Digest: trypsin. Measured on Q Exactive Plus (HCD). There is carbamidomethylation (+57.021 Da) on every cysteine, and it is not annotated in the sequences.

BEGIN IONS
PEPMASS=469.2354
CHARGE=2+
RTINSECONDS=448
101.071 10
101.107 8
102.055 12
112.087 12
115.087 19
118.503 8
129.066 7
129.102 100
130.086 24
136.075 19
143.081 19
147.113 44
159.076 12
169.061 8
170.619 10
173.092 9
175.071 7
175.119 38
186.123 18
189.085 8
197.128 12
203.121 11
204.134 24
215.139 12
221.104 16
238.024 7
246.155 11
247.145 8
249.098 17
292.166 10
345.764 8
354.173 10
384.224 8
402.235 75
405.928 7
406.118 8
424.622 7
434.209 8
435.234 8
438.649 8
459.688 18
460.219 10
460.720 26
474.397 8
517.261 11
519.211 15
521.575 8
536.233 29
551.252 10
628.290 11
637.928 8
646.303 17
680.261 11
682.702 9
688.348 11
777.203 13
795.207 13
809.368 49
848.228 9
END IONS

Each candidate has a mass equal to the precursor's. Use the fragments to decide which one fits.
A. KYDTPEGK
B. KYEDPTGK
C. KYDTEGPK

Answer: B

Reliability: 0.99
Peak identities: a1 (101.107); immonium E (102.055); y1-H2O (129.102); y1-NH3 (130.086); immonium Y (136.075); y1 (147.113); y2-H2O (186.123); y2 (204.134); b2 (292.166); y4-H2O (384.224); y4 (402.235); precursor-NH3++ (460.720); y5 (517.261); b4-NH3 (519.211); b4 (536.233); y6-H2O (628.290); y6 (646.303); y7 (809.368)